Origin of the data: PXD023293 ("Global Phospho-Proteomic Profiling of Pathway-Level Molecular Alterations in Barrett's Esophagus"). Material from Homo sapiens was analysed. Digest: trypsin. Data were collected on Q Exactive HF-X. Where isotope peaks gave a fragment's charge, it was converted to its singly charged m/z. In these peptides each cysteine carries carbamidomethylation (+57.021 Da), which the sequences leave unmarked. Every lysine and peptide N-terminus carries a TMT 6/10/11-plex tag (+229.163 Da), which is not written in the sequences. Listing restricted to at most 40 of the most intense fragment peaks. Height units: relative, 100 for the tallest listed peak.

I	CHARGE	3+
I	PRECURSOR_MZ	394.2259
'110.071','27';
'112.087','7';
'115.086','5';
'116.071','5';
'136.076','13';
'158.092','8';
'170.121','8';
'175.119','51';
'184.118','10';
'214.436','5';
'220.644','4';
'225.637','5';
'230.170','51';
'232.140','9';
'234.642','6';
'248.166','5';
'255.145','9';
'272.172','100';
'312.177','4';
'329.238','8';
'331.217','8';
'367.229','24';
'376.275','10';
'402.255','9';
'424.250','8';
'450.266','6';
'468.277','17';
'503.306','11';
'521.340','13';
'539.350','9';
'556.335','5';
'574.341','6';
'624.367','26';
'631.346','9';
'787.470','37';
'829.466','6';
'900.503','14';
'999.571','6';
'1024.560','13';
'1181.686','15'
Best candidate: HTVGVADPR, confident, 98%
Modifications: only the fixed ones | Formula: C48[13C]4H86N15[15N]O15 | Explained intensity: 60% | Backbone bonds with an ion: 5 of 8 | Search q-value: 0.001 | Protein: Serine/threonine-protein kinase SIK3 (SIK3, Q9Y2K2) | Position in protein: 468-476
Explained peaks:
ion	m/z
H immonium	110.07
R-NH3 immonium	112.09
y1-NH3	158.09
y1	175.12
b1²⁺	184.12
b2-H2O²⁺	225.64
intact tag	230.17
b2²⁺	234.64
y2-NH3	255.15
y2	272.17
b1	367.23
b2-H2O	450.27
b2	468.28
a3	539.35
b4	624.37